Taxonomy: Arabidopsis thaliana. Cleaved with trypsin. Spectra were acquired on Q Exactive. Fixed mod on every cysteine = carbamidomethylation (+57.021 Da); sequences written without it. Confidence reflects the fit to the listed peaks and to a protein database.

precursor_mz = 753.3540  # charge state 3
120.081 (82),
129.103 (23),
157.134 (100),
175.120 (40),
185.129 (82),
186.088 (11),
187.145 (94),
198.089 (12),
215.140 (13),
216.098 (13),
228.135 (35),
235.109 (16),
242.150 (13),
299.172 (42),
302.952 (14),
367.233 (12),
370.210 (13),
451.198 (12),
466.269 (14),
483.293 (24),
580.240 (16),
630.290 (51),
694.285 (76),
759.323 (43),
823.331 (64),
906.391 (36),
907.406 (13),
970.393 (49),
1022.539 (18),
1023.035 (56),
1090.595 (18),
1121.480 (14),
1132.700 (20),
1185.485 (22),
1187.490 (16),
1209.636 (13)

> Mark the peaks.
175.12 → y1 +R
451.20 → y3 +M[Oxidation]E
580.24 → y4 +E
694.29 → y5 +N
823.33 → y6 +E
970.39 → y7 +F
1185.49 → y9 +TN
185.13 → b2 +AL
483.29 → b5 +LNA
630.29 → y5-CH4SO
759.32 → y6-CH4SO
906.39 → y7-CH4SO
466.27 → b5-NH3
157.13 → a2
186.09 → internal-NA
198.09 → internal-SQ-H2O
216.10 → internal-SQ
228.14 → internal-LN
235.11 → internal-FS
299.17 → internal-LNA
120.08 → imm F

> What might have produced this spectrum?
ALLNALDFSQTNFENEM[Oxidation]ER
Confidence in the match: firm

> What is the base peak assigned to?
The peak at m/z 157.134 is the ion a2, which here means the first 2 residues (AL), charge 1+, minus CO.

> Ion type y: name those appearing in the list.
y1, y3, y4, y5, y6, y7 and y9.

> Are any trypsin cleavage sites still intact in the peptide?
None present.